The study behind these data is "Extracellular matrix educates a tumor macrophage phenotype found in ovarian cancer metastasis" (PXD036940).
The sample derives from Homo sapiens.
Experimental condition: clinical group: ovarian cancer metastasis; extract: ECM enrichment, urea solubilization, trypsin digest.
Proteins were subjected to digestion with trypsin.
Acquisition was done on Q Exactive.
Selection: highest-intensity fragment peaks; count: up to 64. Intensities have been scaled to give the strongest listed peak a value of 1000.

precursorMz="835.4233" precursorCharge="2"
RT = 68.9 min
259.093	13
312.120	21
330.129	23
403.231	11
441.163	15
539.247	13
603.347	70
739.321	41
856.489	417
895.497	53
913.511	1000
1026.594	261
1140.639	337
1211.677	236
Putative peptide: EAEEANLGPGVSIVER
Confidence: 0.99
Elemental formula: C70H116N20O27; Share of listed intensity explained: 100%; Backbone bonds with an ion: 8 of 15; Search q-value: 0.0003; Species: Homo sapiens; Measured neutral mass: 1668.832 Da
Fragment annotation: 259.09 is internal EE | 312.12 is b3-H2O | 330.13 is b3 | 403.23 is y3 | 441.16 is b4-H2O | 603.35 is y5 | 739.32 is b7-H2O | 856.49 is y8 | 895.50 is y9-H2O | 913.51 is y9 | 1026.59 is y10 | 1140.64 is y11 | 1211.68 is y12